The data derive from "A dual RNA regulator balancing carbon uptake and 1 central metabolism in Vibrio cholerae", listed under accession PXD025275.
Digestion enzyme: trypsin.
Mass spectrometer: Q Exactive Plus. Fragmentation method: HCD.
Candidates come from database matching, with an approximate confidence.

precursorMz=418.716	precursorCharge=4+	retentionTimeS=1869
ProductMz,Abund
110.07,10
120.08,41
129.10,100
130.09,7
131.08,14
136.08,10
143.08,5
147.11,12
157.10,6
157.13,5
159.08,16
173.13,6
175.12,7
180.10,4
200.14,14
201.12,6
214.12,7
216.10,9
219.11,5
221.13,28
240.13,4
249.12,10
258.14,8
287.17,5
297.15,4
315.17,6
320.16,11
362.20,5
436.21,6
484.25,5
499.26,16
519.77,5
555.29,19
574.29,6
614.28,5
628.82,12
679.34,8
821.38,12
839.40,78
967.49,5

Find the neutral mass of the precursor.
It comes to 1670.835 Da, via (m/z − 1.00728) × 4.

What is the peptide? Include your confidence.
TGGVTFAAKPQDHSQK, probability 0.99

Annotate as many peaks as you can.
129.10: y1-H2O, 839.40: y7, 120.08: immonium F, 221.13: TF-CO internal, 555.29: y10++, 159.08: b2, 499.26: y4, 200.14: AK internal, 131.08: a2, 628.82: y11++, 821.38: y7-H2O, 147.11: y1, 320.16: TFA internal, 249.12: TF internal, 110.07: immonium H, 216.10: b3, 679.34: y12++, 258.14: y2-NH3, 214.12: GGV internal, 130.09: y1-NH3, 315.17: b4, 157.10: GV internal, 201.12: VT internal, 173.13: VT-CO internal, 967.49: y8, 287.17: a4, 362.20: y3, 484.25: y8++, 519.77: y9++, 219.11: FA internal, 143.08: AA internal, 297.15: b4-H2O

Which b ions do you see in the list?
b2, b3 and b4.